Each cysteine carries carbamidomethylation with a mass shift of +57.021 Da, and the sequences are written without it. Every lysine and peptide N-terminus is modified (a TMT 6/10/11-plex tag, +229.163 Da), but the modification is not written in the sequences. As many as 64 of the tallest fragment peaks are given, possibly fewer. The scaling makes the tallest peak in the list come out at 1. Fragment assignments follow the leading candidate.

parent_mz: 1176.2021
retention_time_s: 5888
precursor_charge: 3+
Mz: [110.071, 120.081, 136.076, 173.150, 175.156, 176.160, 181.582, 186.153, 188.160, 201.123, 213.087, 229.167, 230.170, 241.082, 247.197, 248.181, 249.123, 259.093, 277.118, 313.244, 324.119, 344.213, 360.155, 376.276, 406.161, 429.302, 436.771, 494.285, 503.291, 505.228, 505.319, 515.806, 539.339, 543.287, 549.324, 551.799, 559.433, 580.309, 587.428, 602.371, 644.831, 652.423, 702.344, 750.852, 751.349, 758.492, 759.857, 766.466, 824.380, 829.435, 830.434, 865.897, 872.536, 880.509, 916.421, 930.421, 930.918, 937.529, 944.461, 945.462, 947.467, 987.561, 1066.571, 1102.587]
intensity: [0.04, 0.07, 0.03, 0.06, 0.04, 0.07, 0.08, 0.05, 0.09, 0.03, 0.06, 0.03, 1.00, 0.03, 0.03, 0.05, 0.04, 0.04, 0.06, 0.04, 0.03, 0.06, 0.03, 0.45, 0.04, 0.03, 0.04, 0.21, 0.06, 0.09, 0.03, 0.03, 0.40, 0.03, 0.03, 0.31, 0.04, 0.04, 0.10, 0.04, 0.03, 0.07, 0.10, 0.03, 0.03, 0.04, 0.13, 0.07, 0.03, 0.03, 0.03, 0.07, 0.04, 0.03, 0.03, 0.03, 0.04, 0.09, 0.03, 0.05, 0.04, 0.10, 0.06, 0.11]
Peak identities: 120.081 F immonium, 136.076 Y immonium, 230.170 tag ion, 376.276 y1, 406.161 int. EFE, 436.771 b4(2+), 494.285 b5(2+), 505.228 int. FEEV, 539.339 y2, 559.433 a1, 587.428 b1, 652.423 y3, 750.852 b10-NH3(2+), 751.349 b10-NH3(2+) 13C, 758.492 b3, 766.466 y4, 872.536 b4, 880.509 y5, 937.529 y6, 987.561 b5, 1066.571 y7
Possible peptides: {"KGNNDNGEDDET[+79.9663]EFEEVEGNNIYK": "90%"}
Modified residues: phosphorylation on T12
Chemical formula: C137[13C]12H228N34[15N]3O59P
Monoisotopic mass: 3525.6029 Da
Matched intensity: 57%
Bond coverage: 11 of 23
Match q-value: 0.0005
From protein: Uncharacterized protein (PF3D7_0609700, C6KSU4)
Position in protein: 1136-1159
Observed mass: 3525.584 Da
Residues the ladder does not order: G2-N3, N6-V17

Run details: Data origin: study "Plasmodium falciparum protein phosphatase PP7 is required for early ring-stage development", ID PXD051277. In terms of species, the sample is from Plasmodium falciparum 3D7. Protein cleavage by trypsin. Fragmentation by HCD; spectra measured on Orbitrap Eclipse.